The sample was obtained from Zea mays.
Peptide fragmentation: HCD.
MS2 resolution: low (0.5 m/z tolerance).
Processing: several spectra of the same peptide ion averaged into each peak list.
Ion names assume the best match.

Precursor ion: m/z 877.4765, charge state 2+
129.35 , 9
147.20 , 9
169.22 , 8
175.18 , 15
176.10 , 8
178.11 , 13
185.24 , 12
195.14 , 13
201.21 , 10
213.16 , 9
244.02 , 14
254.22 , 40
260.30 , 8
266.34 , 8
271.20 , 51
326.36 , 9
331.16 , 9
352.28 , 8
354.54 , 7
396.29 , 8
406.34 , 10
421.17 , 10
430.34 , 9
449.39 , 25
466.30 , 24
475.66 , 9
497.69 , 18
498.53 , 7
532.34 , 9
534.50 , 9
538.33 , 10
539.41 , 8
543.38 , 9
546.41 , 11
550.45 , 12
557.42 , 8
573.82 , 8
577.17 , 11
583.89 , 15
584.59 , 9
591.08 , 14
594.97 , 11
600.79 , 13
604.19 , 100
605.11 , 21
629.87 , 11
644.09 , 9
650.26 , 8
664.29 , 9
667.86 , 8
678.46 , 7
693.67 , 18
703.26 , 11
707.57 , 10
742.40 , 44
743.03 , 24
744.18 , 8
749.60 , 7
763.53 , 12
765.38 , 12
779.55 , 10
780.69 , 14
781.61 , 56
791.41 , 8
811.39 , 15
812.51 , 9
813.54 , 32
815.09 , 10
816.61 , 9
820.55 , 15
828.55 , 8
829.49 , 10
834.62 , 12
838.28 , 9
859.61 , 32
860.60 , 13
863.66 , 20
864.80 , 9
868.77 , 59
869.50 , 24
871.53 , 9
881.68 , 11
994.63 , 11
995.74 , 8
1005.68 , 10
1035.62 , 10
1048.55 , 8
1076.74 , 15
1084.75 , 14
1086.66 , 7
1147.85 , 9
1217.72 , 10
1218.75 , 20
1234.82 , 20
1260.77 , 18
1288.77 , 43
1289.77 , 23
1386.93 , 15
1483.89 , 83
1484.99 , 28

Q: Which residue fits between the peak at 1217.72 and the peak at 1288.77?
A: Between the peaks lies a gap of 71.05, matching alanine (A), for which the residue mass is 71.04.

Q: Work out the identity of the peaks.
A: y1 +R (175.18), y4 +PPP (466.30), y11 (1005.68), y12 +A (1076.74), y13 +A (1147.85), y14 +A (1218.75), y15 +A (1289.77), y16 +P (1386.93), y17 +P (1483.89), y17²⁺ (742.40), b2 +NR (271.20), b9 (820.55), b14 (1217.72), b15 +A (1288.77), y3-NH3 (352.28), b18-H2O²⁺ (781.61), a15 (1260.77), y2-H2O or b2-NH3 (254.22), parent-H2O²⁺ (868.77), y17 M+1 (1484.99)

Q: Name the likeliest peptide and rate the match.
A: NRPPAAAAAAPASAAPPPR
Assignment confidence: confident, 99%
Lower-ranked matches: none

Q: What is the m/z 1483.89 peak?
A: mz=1483.89; ion=y17; description=the last 17 residues (PPAAAAAAPASAAPPPR), charge 1+